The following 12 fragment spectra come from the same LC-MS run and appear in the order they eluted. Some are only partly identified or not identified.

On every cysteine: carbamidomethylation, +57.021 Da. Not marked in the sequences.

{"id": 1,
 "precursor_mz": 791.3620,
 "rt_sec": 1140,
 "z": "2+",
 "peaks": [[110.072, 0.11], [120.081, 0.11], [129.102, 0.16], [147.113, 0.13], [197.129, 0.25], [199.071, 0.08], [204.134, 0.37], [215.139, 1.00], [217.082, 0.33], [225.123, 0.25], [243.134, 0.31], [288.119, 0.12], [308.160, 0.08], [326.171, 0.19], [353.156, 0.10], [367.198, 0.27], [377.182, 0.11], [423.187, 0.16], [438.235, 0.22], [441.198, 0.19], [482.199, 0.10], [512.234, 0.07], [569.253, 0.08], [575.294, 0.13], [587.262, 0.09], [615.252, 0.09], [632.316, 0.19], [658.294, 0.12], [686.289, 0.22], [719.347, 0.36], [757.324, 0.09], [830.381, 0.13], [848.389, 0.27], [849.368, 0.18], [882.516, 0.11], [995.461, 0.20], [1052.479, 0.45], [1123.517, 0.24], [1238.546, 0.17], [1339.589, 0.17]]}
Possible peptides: {"ELTDAGFESGHAYGK": "high"}
Precursor error: -0.8 ppm
Share of listed intensity explained: 81%
Backbone bonds with an ion: 13 of 14
Order taken from the database: E1-L2
Labelled peaks: 110.072 is imm H | 120.081 is imm F | 129.102 is y1-H2O | 147.113 is y1 | 199.071 is TD-H2O internal | 204.134 is y2 | 215.139 is a2 | 217.082 is TD internal | 225.123 is b2-H2O | 243.134 is b2 | 288.119 is TDA internal | 326.171 is b3-H2O | 353.156 is SGHA internal | 367.198 is y3 | 438.235 is y4 | 441.198 is b4-H2O | 512.234 is b5-H2O | 569.253 is b6-H2O | 575.294 is y5 | 587.262 is b6 | 632.316 is y6 | 719.347 is y7 | 830.381 is y8-H2O | 848.389 is y8 | 995.461 is y9 | 1052.479 is y10 | 1123.517 is y11 | 1238.546 is y12 | 1339.589 is y13

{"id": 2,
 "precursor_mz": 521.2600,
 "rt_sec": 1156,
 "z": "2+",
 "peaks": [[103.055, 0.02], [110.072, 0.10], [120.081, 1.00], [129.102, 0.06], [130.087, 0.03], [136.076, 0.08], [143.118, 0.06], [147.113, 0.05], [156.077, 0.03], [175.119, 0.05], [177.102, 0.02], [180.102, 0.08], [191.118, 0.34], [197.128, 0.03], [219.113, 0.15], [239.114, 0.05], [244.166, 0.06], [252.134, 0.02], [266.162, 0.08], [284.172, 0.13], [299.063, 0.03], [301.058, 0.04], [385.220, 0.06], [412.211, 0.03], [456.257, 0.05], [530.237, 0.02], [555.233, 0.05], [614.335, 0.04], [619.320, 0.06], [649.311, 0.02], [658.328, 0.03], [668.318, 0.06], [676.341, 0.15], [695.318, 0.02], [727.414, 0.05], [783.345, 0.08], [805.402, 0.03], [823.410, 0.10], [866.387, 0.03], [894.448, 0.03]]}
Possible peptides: {"FAFGYATHK": "high"}
Precursor error: -2.4 ppm
Share of listed intensity explained: 76%
Backbone bonds with an ion: 8 of 8
Order taken from the database: none
Labelled peaks: 110.072 is imm H | 120.081 is imm F | 129.102 is y1-H2O | 130.087 is y1-NH3 | 136.076 is imm Y | 147.113 is y1 | 191.118 is a2 | 219.113 is b2 | 239.114 is TH internal | 266.162 is y2-H2O | 284.172 is y2 | 385.220 is y3 | 412.211 is y7²⁺ | 456.257 is y4 | 619.320 is y5 | 658.328 is y6-H2O | 676.341 is y6 | 805.402 is y7-H2O | 823.410 is y7 | 894.448 is y8

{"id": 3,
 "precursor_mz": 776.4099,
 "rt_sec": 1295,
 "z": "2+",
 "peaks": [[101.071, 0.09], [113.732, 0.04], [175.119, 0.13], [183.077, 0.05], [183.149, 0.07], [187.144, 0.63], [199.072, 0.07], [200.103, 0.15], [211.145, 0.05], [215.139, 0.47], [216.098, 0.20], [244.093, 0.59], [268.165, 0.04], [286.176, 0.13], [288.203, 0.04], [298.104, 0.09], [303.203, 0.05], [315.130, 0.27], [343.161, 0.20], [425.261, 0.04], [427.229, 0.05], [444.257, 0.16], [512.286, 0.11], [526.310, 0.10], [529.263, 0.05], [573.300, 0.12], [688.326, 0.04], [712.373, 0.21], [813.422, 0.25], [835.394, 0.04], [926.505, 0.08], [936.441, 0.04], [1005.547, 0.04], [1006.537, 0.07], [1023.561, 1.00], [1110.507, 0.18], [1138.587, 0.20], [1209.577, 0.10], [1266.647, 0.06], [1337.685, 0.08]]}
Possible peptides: {"TLAQDPLTGETHLR": "high"}
Precursor error: -0.0 ppm
Share of listed intensity explained: 81%
Backbone bonds with an ion: 11 of 13
Order taken from the database: T1-L2, G9-E10
Labelled peaks: 101.071 is imm Q | 175.119 is y1 | 183.149 is PL-CO internal | 187.144 is a2 | 200.103 is AQ internal | 211.145 is PL internal | 215.139 is b2 | 216.098 is QD-CO internal | 244.093 is QD internal | 268.165 is b3-H2O | 286.176 is b3 | 288.203 is y2 | 315.130 is AQD internal | 425.261 is y3 | 512.286 is y9²⁺ | 526.310 is y4 | 529.263 is b5 | 712.373 is y6 | 813.422 is y7 | 926.505 is y8 | 1005.547 is y9-H2O | 1006.537 is y9-NH3 | 1023.561 is y9 | 1138.587 is y10 | 1266.647 is y11 | 1337.685 is y12

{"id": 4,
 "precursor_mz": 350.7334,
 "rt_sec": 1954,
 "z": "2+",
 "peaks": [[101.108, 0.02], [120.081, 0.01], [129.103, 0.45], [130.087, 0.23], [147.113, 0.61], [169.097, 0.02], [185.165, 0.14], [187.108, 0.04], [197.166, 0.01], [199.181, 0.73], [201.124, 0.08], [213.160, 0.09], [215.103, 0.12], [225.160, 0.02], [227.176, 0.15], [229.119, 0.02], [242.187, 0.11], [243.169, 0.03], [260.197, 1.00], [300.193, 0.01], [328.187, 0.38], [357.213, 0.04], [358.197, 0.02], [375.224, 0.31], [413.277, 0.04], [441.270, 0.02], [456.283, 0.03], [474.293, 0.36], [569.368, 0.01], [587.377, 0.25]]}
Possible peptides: {"LLTLLAG": "low"}
Labelled peaks: 199.181 is a2 | 227.176 is b2 | 456.283 is y5-H2O | 474.293 is y5 | 569.368 is y6-H2O | 587.377 is y6

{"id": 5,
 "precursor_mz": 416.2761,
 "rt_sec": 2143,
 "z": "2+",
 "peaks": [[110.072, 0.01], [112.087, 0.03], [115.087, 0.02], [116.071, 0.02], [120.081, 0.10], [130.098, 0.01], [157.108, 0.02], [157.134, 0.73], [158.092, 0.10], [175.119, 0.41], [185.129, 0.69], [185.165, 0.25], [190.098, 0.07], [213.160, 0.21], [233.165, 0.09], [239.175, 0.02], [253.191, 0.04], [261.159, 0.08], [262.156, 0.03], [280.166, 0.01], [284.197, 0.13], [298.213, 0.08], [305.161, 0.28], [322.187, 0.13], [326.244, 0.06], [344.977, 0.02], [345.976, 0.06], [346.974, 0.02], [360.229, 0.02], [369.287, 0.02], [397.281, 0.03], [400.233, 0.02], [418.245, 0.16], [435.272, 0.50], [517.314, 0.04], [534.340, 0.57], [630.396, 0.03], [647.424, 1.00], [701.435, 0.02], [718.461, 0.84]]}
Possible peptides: not identified

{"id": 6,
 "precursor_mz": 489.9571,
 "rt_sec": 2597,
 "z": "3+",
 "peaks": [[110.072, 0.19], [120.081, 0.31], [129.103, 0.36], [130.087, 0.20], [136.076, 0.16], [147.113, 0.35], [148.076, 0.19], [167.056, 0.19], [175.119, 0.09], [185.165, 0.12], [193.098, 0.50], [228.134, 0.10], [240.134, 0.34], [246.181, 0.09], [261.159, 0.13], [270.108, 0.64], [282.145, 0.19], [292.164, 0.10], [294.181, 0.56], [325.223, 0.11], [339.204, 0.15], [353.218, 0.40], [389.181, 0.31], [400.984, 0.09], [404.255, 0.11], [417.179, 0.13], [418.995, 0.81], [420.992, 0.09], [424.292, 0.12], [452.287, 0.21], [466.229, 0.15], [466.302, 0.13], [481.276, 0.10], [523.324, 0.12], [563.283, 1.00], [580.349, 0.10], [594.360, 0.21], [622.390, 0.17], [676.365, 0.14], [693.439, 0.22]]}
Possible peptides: {"VPAALIGAVLPGDFK": "high"}
Precursor error: -0.2 ppm
Share of listed intensity explained: 60%
Backbone bonds with an ion: 8 of 14
Order taken from the database: V1-A4, I6-G7, A8-V9, G12-D13
Labelled peaks: 120.081 is imm F | 129.103 is y1-H2O | 130.087 is y1-NH3 | 147.113 is y1 | 228.134 is GAV internal | 240.134 is PAA internal | 270.108 is PGD internal | 282.145 is y5²⁺ | 294.181 is y2 | 339.204 is b4 | 353.218 is PAAL internal | 417.179 is PGDF internal | 424.292 is a5 | 452.287 is b5 | 466.229 is y4 | 466.302 is PAALI internal | 523.324 is PAALIG internal | 563.283 is y5 | 622.390 is b7 | 676.365 is y6

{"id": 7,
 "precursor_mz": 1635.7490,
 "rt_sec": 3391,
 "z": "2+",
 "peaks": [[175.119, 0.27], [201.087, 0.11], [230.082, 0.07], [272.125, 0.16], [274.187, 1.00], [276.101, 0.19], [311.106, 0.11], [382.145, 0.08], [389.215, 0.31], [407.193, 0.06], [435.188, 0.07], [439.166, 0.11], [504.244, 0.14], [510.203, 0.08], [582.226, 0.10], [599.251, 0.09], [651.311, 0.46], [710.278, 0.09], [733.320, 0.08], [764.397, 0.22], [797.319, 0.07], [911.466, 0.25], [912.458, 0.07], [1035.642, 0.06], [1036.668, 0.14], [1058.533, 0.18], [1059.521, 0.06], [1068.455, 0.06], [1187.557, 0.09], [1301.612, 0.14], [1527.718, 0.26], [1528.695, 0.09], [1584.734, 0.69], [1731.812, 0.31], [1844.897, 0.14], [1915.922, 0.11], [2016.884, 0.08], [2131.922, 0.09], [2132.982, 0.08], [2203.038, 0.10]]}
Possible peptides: {"AEAYM(+15.99)QSTGIADTALFGPENEFFIFDDVR": "high"}
Precursor error: -0.9 ppm
Share of listed intensity explained: 86%
Backbone bonds with an ion: 21 of 28
Order taken from the database: A1-E2, T8-I10, A11-T13, P18-E19, N20-E21
Labelled peaks: 175.119 is y1 | 201.087 is b2 | 272.125 is b3 | 274.187 is y2 | 276.101 is M(+15.99)Q internal | 311.106 is YM(+15.99) internal | 382.145 is AYM(+15.99) internal | 389.215 is y3 | 407.193 is a4 | 435.188 is b4 | 439.166 is YM(+15.99)Q internal | 504.244 is y4 | 510.203 is AYM(+15.99)Q internal | 582.226 is b5 | 651.311 is y5 | 710.278 is b6 | 733.320 is b7-CH4SO | 764.397 is y6 | 797.319 is b7 | 911.466 is y7 | 1058.533 is y8 | 1068.455 is b10 | 1301.612 is y10 | 1527.718 is y12 | 1584.734 is y13 | 1731.812 is y14 | 1844.897 is y15 | 1915.922 is y16 | 2203.038 is y19

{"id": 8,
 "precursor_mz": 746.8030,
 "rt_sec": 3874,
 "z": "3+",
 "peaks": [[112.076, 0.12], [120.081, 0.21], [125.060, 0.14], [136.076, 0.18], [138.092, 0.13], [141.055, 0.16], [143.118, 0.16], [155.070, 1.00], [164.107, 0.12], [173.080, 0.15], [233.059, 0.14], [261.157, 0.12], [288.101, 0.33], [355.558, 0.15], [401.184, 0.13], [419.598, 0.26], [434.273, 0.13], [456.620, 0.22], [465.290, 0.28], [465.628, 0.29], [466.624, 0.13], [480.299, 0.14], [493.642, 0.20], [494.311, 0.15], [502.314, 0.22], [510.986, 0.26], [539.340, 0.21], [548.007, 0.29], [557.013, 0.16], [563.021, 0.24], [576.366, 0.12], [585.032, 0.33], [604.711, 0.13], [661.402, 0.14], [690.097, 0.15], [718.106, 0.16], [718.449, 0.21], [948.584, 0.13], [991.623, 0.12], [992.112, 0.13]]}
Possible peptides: no confident match

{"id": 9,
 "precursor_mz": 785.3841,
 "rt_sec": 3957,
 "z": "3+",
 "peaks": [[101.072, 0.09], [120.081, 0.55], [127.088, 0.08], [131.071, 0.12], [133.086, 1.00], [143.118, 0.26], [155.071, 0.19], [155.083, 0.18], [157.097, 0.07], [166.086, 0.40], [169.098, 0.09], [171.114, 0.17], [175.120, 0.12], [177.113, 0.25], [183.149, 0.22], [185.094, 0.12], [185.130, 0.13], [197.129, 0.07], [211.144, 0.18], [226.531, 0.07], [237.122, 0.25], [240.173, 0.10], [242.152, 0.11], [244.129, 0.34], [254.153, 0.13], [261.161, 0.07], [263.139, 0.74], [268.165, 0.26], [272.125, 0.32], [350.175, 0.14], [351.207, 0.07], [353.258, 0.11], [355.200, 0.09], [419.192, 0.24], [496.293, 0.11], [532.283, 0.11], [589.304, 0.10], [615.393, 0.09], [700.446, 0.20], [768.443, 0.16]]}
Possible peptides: unknown

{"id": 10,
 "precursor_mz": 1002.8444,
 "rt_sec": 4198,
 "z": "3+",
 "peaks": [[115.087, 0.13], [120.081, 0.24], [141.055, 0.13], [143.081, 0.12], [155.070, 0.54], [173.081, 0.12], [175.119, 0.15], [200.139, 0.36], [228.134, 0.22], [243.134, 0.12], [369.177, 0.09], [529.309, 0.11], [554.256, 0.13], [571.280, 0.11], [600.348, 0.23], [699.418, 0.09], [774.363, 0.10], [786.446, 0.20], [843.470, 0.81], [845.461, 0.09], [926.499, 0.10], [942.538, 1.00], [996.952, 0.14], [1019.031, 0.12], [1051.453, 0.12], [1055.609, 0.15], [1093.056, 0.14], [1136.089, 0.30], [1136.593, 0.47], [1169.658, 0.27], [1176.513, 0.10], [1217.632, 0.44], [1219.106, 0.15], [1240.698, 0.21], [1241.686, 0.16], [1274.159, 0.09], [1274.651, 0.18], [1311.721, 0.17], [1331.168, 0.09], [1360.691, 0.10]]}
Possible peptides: no confident match

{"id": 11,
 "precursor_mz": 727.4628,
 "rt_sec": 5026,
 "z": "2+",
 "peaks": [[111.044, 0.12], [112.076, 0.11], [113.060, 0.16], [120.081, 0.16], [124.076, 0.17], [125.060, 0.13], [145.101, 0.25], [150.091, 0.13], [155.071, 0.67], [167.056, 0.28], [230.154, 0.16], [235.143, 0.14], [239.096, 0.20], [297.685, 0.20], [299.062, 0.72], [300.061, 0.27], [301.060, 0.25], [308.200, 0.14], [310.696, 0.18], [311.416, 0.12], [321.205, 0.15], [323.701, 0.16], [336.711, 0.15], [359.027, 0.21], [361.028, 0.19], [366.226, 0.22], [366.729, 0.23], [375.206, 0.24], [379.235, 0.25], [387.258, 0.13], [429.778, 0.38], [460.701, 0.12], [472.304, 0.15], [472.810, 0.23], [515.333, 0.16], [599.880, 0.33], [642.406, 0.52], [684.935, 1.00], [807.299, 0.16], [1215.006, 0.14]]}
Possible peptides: unknown

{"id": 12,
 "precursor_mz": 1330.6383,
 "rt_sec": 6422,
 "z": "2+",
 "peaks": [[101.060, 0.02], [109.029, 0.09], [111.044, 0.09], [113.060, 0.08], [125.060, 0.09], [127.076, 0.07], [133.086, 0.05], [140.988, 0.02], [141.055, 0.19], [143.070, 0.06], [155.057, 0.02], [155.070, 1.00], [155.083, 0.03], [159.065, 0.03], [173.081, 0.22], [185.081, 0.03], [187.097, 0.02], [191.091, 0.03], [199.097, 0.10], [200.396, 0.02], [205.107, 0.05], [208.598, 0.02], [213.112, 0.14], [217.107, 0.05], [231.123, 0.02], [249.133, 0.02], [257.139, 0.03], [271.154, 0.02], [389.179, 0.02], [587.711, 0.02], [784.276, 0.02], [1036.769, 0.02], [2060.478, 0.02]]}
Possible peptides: none found

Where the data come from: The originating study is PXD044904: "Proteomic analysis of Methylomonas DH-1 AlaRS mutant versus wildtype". Taxonomy: Methylomonas sp. The study asks why a single-point mutation (L219M) in alanyl-tRNA synthetase raises lactate tolerance in the methanotroph Methylomonas sp. DH-1. Whole-cell proteomes of strains carrying wild-type AlaRS or AlaRS L219M were compared under normal growth and lactate stress. Experimental condition: strain: DH-1; material: cells; medium: nitrate mineral salts medium with 20% methane. Proteolysis: trypsin. Acquired on Q Exactive Plus with HCD.